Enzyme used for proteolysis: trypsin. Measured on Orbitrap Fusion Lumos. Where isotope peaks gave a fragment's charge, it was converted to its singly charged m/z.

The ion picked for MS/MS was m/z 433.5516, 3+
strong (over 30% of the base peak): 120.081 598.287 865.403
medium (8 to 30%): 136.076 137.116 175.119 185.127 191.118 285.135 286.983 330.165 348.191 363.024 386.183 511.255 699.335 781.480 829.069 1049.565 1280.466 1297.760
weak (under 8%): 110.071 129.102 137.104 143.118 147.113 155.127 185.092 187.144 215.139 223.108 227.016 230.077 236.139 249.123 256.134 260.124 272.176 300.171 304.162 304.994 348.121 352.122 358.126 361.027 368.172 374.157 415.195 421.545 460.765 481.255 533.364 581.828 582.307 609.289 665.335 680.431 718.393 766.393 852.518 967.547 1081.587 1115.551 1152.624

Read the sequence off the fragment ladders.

The precursor ion at m/z 433.5516 carries charge 3+, so its neutral mass is 1297.633 Da.

Take water plus a proton (19.018) as the start and read the y series from the C-terminus:
y1 185.127: +166.109 = R(+10.01)
y2 348.191: +163.064 = Y
y3 511.255: +163.064 = Y
y4 598.287: +87.032 = S
y5 699.335: +101.048 = T
Between the last y ion and the whole peptide (MH+): 599.31 = a stretch of undetermined residues

The b-ion series, read from the N-terminus, with a start of 1.007 (one proton):
b2 285.135: +284.128 = a gap that may be F + H (this step gives no order)
b3 386.183: +101.048 = T

Joining the ladders at b 386.183 and y 699.335: 214.13 = a gap that may be L/I + T (this step gives no order)

These steps get as far as [284.128]T[214.13]TSYYR(+10), leaving the gaps open.

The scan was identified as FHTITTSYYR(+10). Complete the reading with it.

284.128 = FH (calculated 284.127)
214.13 = IT (calculated 214.132)
Total: 1297.633 Da calculated, 1297.633 Da from the precursor.

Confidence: 99%
Peak labels: [(110.071, "imm H"), (120.081, "imm F"), (136.076, "imm Y"), (185.127, "y1"), (256.134, "y3++"), (285.135, "b2"), (348.191, "y2"), (368.172, "b3-H2O"), (386.183, "b3"), (481.255, "b4-H2O"), (511.255, "y3"), (582.307, "b5-H2O"), (598.287, "y4"), (699.335, "y5")]